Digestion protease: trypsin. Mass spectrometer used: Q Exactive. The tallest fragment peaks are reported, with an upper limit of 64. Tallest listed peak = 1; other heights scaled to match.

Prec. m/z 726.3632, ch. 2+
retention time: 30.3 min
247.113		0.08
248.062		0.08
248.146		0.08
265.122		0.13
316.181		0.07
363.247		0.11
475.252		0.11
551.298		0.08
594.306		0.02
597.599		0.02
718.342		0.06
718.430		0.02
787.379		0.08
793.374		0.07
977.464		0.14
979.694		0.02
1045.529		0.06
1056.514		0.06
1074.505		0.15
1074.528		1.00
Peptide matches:
1. YTLPPSREEMTK [80%]
Annotation:
247.113		0.08 (?)
248.062		0.08 (?)
248.146		0.08 (?)
265.122		0.13 (b2)
316.181		0.07 (?)
363.247		0.11 (?)
475.252		0.11 (b4)
551.298		0.08 (?)
594.306		0.02 (y10^2+)
597.599		0.02 (?)
718.342		0.06 (?)
718.430		0.02 (?)
787.379		0.08 (?)
793.374		0.07 (y6)
977.464		0.14 (y8)
979.694		0.02 (?)
1045.529		0.06 (?)
1056.514		0.06 (b9-NH3)
1074.505		0.15 (?)
1074.528		1.00 (y9)